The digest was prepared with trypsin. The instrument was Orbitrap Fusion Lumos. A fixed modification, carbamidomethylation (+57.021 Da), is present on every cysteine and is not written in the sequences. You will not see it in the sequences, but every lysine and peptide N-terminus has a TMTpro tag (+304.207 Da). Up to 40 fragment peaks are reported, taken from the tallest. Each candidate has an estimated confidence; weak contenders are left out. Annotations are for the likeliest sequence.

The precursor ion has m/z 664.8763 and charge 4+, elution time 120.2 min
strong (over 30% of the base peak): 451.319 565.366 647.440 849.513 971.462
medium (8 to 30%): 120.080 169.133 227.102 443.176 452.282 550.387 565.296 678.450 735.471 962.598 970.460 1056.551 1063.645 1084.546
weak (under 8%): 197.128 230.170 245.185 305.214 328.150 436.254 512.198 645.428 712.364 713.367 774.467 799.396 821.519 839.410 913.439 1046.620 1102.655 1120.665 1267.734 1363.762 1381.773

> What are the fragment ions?
451.32 → y1
550.39 → y2
647.44 → y3
452.28 → b1
565.37 → b2
678.45 → b3
735.47 → b4
849.51 → b5
962.60 → b6
1063.65 → b7
1120.67 → b8
1267.73 → b9
1381.77 → b10
1046.62 → b7-NH3
1102.66 → b8-H2O
1363.76 → b10-H2O
821.52 → a5
169.13 → int(VP-CO)
197.13 → int(VP)
227.10 → int(PE)
328.15 → int(PET)
443.18 → int(PETD)
120.08 → imm F
305.21 → intact tag

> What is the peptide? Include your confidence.
FLLGNLTGFNPETDSVPVK, very strong
Probable second peptide in the scan: MEFSGGGLLL [z=2] - y2 245.19, b2 565.30, b3 712.36, b4 799.40, b6 913.44, b7 970.46